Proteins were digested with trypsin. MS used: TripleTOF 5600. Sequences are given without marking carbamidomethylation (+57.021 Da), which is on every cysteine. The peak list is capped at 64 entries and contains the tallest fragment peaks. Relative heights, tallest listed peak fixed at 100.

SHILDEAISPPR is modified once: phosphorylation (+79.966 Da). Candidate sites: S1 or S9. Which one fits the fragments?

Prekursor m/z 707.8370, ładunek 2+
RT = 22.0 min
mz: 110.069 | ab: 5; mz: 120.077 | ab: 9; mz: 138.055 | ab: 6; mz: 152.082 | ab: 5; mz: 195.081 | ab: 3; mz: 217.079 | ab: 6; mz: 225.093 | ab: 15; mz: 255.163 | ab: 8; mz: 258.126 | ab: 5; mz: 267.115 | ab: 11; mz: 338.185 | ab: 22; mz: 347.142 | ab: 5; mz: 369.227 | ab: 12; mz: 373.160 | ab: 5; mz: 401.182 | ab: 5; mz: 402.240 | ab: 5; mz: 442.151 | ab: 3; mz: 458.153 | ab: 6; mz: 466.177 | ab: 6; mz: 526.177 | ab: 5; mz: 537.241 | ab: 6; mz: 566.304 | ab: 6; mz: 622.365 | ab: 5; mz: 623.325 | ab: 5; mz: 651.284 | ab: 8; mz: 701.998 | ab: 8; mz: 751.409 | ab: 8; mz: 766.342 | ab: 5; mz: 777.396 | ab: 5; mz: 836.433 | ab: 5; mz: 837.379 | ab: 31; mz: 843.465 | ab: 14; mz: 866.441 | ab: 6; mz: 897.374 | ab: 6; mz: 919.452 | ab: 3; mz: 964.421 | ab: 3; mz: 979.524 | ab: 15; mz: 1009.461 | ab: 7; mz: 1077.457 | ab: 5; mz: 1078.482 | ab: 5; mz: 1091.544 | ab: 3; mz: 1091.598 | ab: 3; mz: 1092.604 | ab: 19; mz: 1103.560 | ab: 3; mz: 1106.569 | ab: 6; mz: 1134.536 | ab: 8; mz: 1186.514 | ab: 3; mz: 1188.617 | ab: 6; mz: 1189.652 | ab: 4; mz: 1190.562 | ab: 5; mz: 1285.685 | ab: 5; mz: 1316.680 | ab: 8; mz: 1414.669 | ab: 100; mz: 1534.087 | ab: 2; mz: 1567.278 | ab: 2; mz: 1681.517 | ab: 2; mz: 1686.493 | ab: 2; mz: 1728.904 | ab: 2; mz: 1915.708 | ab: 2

Site assignment: S9 (SHILDEAIS(+79.97)PPR). The observation of b3 at 338.185, b5 at 566.304 and y8 at 964.421 is consistent with S9 and inconsistent with S1.

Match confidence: 99%
Ion assignments: {"b3": 338.185, "y10-H3PO4": 1092.604, "y9-H3PO4": 979.524, "y3": 369.227, "y7-H3PO4": 751.409, "b5": 566.304, "y8-H3PO4": 866.441, "y8": 964.421}